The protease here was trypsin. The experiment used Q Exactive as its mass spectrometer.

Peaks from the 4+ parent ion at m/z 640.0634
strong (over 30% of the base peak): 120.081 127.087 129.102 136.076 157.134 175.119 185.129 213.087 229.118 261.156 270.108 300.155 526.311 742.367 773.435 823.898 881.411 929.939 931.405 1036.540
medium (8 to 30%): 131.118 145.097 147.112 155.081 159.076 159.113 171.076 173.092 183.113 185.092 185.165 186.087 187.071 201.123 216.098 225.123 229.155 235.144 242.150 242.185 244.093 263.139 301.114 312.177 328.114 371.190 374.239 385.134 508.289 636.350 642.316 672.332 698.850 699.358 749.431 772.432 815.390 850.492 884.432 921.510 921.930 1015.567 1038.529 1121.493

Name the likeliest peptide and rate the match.
* LALDANTPDYSLNRENEDTLHR (99%)

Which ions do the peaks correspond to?
136.076 [imm. Y], 157.134 [a2], 159.076 [int(DA-CO)], 175.119 [y1], 183.113 [int(SL-H2O)], 185.092 [int(PD-CO)], 185.129 [b2], 186.087 [int(AN)], 187.071 [int(DA)], 201.123 [int(SL)], 213.087 [int(PD)], 216.098 [int(NT)], 229.118 [int(LD)], 244.093 [int(EN)], 300.155 [int(ALD)], 301.114 [int(DAN)], 312.177 [y2], 371.190 [int(ALDA)], 526.311 [y4], 698.850 [y11 2+], 699.358 [y11 2+ M+1], 742.367 [y12 2+], 815.390 [y21 3+], 823.898 [y13 2+], 881.411 [y14 2+], 929.939 [y15 2+]

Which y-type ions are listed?
y1, y2, y4, y11, y12, y13, y14, y15 and y21.

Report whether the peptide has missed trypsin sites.
1, namely after R14.

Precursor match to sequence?
+1.6 ppm, based on a calculated m/z of 640.0624.

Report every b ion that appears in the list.
b2.